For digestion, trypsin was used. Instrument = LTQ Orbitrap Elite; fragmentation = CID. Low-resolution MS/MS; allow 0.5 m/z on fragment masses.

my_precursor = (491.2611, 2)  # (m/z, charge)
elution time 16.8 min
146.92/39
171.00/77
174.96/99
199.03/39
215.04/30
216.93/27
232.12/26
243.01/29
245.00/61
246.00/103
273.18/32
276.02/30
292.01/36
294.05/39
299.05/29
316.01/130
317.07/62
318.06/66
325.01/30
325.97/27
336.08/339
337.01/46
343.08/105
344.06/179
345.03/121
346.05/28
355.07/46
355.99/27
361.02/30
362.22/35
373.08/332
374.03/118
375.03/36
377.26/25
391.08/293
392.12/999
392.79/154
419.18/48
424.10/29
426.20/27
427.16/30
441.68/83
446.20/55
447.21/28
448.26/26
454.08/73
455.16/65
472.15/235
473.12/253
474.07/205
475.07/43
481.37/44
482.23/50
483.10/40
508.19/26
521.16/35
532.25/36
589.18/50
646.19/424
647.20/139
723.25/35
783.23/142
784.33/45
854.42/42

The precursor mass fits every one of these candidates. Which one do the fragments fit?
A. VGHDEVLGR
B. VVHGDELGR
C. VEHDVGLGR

Pick B, VVHGDELGR.

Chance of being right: 99%
Assigned peaks: 171.00 (a2) | 174.96 (y1) | 199.03 (b2) | 215.04 (y2-NH3) | 232.12 (y2) | 318.06 (b3-H2O) | 336.08 (b3) | 392.12 (y7++) | 441.68 (y8++) | 508.19 (b5) | 589.18 (y5) | 646.19 (y6) | 647.20 (y6 isotope) | 783.23 (y7) | 784.33 (y7 isotope)